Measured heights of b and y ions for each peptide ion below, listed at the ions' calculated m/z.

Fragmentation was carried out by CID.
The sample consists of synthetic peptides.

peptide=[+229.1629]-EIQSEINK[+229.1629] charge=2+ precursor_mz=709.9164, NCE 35
359.213 : 93% "b1"
376.276 : 54% "y1"
472.297 : 73% "b2"
474.272 : 3% "y6(2+)"
490.319 : 79% "y2"
530.814 : 1% "y7(2+)"
600.355 : 100% "b3"
603.403 : 86% "y3"
687.387 : 61% "b4"
732.445 : 32% "y4"
816.430 : 98% "b5"
819.477 : 92% "y5"
929.514 : 72% "b6"
947.536 : 74% "y6"
1043.557 : 41% "b7"
1060.620 : 98% "y7"

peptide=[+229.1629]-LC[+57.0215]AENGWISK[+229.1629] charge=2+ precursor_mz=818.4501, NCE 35
343.254 : 36% "b1"
376.276 : 42% "y1"
463.308 : 100% "y2"
503.285 : 40% "b2"
574.322 : 19% "b3"
576.392 : 60% "y3"
647.327 : 1% "y9(2+)"
703.365 : 69% "b4"
762.471 : 25% "y4"
874.429 : 24% "b6"
933.536 : 61% "y6"
1060.508 : 53% "b7"
1062.578 : 27% "y7"
1133.615 : 32% "y8"
1173.592 : 61% "b8"
1260.624 : 27% "b9"
1293.646 : 63% "y9"

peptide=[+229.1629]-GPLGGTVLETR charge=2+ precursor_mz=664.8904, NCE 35
276.167 : 60% "y2"
287.192 : 13% "b1"
384.244 : 1% "b2"
388.219 : 1% "y7(2+)"
405.209 : 2% "y3"
497.328 : 11% "b3"
518.293 : 4% "y4"
521.798 : 1% "y10(2+)"
554.350 : 7% "b4"
611.371 : 5% "b5"
617.362 : 2% "y5"
712.419 : 18% "b6"
718.409 : 2% "y6"
775.431 : 7% "y7"
811.488 : 36% "b7"
832.452 : 19% "y8"
924.572 : 30% "b8"
945.536 : 3% "y9"
1042.589 : 30% "y10"
1053.614 : 100% "b9"
1154.662 : 11% "b10"

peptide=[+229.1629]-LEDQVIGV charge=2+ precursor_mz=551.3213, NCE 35
175.108 : 10% "y2"
288.192 : 29% "y3"
343.254 : 5% "b1"
387.260 : 5% "y4"
515.319 : 3% "y5"
715.382 : 7% "b4"
759.388 : 7% "y7"
814.451 : 100% "b5"
927.535 : 42% "b6"
984.556 : 8% "b7"

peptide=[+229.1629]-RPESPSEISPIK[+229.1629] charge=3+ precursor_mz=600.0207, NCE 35
293.710 : 21% "y3(2+)"
306.687 : 10% "b3(2+)"
337.226 : 9% "y4(2+)"
350.203 : 5% "b4(2+)"
376.276 : 38% "y1"
386.271 : 4% "b1"
442.245 : 10% "b6(2+)"
489.360 : 25% "y2"
550.332 : 5% "y8(2+)"
563.309 : 57% "b8(2+)"
586.413 : 100% "y3"
612.367 : 4% "b3"
655.351 : 7% "b10(2+)"
673.445 : 55% "y4"
699.399 : 2% "b4"
706.895 : 1% "y11(2+)"
711.893 : 5% "b11(2+)"
786.529 : 17% "y5"
883.484 : 2% "b6"
915.571 : 1% "y6"
1012.526 : 14% "b7"
1099.656 : 2% "y8"
1125.610 : 7% "b8"
1186.688 : 2% "y9"
1212.642 : 6% "b9"

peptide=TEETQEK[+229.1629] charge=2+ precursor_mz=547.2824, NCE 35
231.098 : 31% "b2"
360.140 : 28% "b3"
376.276 : 88% "y1"
432.237 : 25% "y5(2+)"
461.188 : 22% "b4"
496.759 : 3% "y6(2+)"
505.318 : 100% "y2"
589.246 : 26% "b5"
633.377 : 48% "y3"
718.289 : 28% "b6"
734.425 : 45% "y4"
863.467 : 31% "y5"

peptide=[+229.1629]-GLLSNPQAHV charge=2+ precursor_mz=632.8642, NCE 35
255.145 : 13% "y2"
326.182 : 4% "y3"
400.276 : 3% "b2"
513.360 : 4% "b3"
551.294 : 15% "y5"
574.325 : 44% "b9(2+)"
600.392 : 100% "b4"
665.337 : 1% "y6"
714.435 : 28% "b5"
752.369 : 2% "y7"
811.488 : 2% "b6"
865.453 : 1% "y8"
939.546 : 15% "b7"
1010.583 : 44% "b8"

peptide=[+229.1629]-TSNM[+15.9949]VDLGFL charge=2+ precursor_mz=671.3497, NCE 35
279.170 : 4% "y2"
336.192 : 5% "y3"
449.276 : 3% "y4"
532.293 : 100% "b3"
564.303 : 5% "y5"
679.328 : 1% "b4"
778.397 : 9% "b5"
893.424 : 8% "b6"
1006.508 : 14% "b7"
1063.529 : 28% "b8"

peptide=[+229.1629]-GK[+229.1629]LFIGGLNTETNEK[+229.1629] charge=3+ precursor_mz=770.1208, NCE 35
287.192 : 1% "b1"
322.728 : 3% "b2(2+)"
376.276 : 38% "y1"
379.270 : 10% "b3(2+)"
452.805 : 53% "b4(2+)"
475.753 : 3% "y6(2+)"
505.318 : 17% "y2"
509.347 : 41% "b5(2+)"
537.857 : 25% "b6(2+)"
566.368 : 54% "b7(2+)"
617.827 : 3% "y9(2+)"
619.361 : 38% "y3"
622.910 : 68% "b8(2+)"
644.450 : 6% "b2"
646.338 : 3% "y10(2+)"
679.932 : 100% "b9(2+)"
702.880 : 11% "y11(2+)"
720.409 : 71% "y4"
730.456 : 56% "b10(2+)"
757.534 : 11% "b3"
776.414 : 14% "y12(2+)"
794.977 : 69% "b11(2+)"
832.956 : 6% "y13(2+)"
845.501 : 24% "b12(2+)"
849.452 : 34% "y5"
902.522 : 20% "b13(2+)"
904.602 : 18% "b4"
950.499 : 36% "y6"
967.043 : 47% "b14(2+)"
1011.585 : 2% "y14(2+)"
1017.686 : 16% "b5"
1064.542 : 22% "y7"
1074.708 : 22% "b6"
1131.729 : 8% "b7"
1177.626 : 5% "y8"
1234.648 : 6% "y9"
1244.813 : 11% "b8"
1291.669 : 22% "y10"
1358.856 : 5% "b9"
1404.753 : 3% "y11"
1551.822 : 1% "y12"
1588.946 : 2% "b11"

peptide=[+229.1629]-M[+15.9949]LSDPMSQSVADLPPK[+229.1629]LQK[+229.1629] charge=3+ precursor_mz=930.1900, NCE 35
376.276 : 12% "y1"
377.206 : 4% "b1"
487.842 : 4% "y4(2+)"
490.290 : 3% "b2"
504.334 : 6% "y2"
536.368 : 10% "y5(2+)"
577.322 : 3% "b3"
584.895 : 100% "y6(2+)"
617.418 : 7% "y3"
641.437 : 98% "y7(2+)"
692.349 : 38% "b4"
698.950 : 9% "y8(2+)"
734.469 : 9% "y9(2+)"
784.003 : 7% "y10(2+)"
789.401 : 5% "b5"
827.519 : 10% "y11(2+)"
891.548 : 9% "y12(2+)"
920.442 : 11% "b6"
935.064 : 3% "y13(2+)"
974.676 : 6% "y4"
1000.584 : 2% "y14(2+)"
1007.474 : 4% "b7"
1049.111 : 87% "y15(2+)"
1071.729 : 20% "y5"
1086.576 : 4% "b16(2+)"
1106.624 : 4% "y16(2+)"
1135.532 : 6% "b8"
1143.118 : 7% "b17(2+)"
1150.140 : 3% "y17(2+)"
1168.782 : 90% "y6"
1206.682 : 7% "y18(2+)"
1222.565 : 3% "b9"
1281.866 : 7% "y7"
1321.633 : 2% "b10"
1392.670 : 2% "b11"
1396.893 : 5% "y8"
1467.930 : 6% "y9"
1507.697 : 16% "b12"
1620.781 : 9% "b13"

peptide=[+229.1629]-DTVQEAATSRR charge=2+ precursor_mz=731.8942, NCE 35
331.220 : 2% "y2"
345.197 : 12% "b1"
418.252 : 2% "y3"
446.245 : 3% "b2"
459.741 : 2% "y8(2+)"
519.300 : 1% "y4"
545.313 : 5% "b3"
559.799 : 100% "y10(2+)"
590.337 : 1% "y5"
644.838 : 16% "b10(2+)"
661.374 : 10% "y6"
673.372 : 6% "b4"
790.417 : 2% "y7"
802.414 : 17% "b5"
873.452 : 4% "b6"
918.475 : 2% "y8"
944.489 : 9% "b7"
1017.544 : 1% "y9"
1045.536 : 3% "b8"
1118.591 : 8% "y10"
1132.568 : 2% "b9"
1288.669 : 32% "b10"

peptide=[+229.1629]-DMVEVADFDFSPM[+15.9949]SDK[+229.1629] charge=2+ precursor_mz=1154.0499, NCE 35
345.197 : 8% "b1"
376.276 : 26% "y1"
476.238 : 14% "b2"
491.303 : 3% "y2"
575.306 : 19% "b3"
578.335 : 6% "y3"
586.279 : 1% "y8(2+)"
704.349 : 52% "b4"
802.379 : 4% "y12(2+)"
803.417 : 46% "b5"
822.423 : 22% "y5"
874.454 : 33% "b6"
909.455 : 12% "y6"
916.435 : 3% "y14(2+)"
989.481 : 100% "b7"
1056.523 : 39% "y7"
1136.550 : 15% "b8"
1171.550 : 7% "y8"
1251.576 : 65% "b9"
1318.619 : 37% "y9"
1398.645 : 23% "b10"
1433.646 : 15% "y10"
1485.677 : 24% "b11"
1504.683 : 17% "y11"
1603.751 : 9% "y12"
1729.765 : 2% "b13"
1732.794 : 6% "y13"
1831.862 : 2% "y14"
1931.824 : 12% "b15"
1962.903 : 4% "y15"

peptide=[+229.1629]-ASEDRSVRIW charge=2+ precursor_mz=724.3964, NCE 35
301.207 : 5% "b1"
318.181 : 2% "y2"
388.239 : 4% "b2"
394.709 : 2% "b5(2+)"
408.746 : 5% "y6(2+)"
466.259 : 4% "y7(2+)"
474.282 : 3% "y3"
487.759 : 4% "b7(2+)"
517.282 : 20% "b3"
530.780 : 3% "y8(2+)"
565.809 : 47% "b8(2+)"
573.351 : 11% "y4"
574.296 : 13% "y9(2+)"
622.351 : 89% "b9(2+)"
632.309 : 100% "b4"
660.383 : 45% "y5"
788.410 : 6% "b5"
816.484 : 65% "y6"
875.442 : 3% "b6"
931.511 : 11% "y7"
974.510 : 3% "b7"
1060.553 : 1% "y8"
1130.612 : 3% "b8"
1147.585 : 1% "y9"

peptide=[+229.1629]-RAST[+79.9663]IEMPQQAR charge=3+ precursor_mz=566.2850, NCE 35
175.119 : 16% "y1"
193.639 : 4% "b1(2+)"
229.158 : 5% "b2(2+)"
246.156 : 5% "y2"
272.674 : 11% "b3(2+)"
300.167 : 15% "y5(2+)"
363.181 : 11% "b4(2+)"
365.687 : 7% "y6(2+)"
374.215 : 8% "y3"
386.271 : 6% "b1"
419.723 : 12% "b5(2+)"
430.208 : 7% "y7(2+)"
457.308 : 13% "b2"
484.244 : 66% "b6(2+)"
486.750 : 15% "y8(2+)"
502.273 : 18% "y4"
544.340 : 100% "b3"
549.764 : 82% "b7(2+)"
577.257 : 3% "y9(2+)"
598.291 : 10% "b8(2+)"
599.326 : 89% "y5"
620.773 : 5% "y10(2+)"
656.292 : 4% "y11(2+)"
662.320 : 15% "b9(2+)"
725.354 : 12% "b4"
726.349 : 12% "b10(2+)"
730.366 : 55% "y6"
761.868 : 79% "b11(2+)"
838.439 : 2% "b5"
859.409 : 39% "y7"
967.481 : 3% "b6"
972.493 : 37% "y8"
1098.522 : 3% "b7"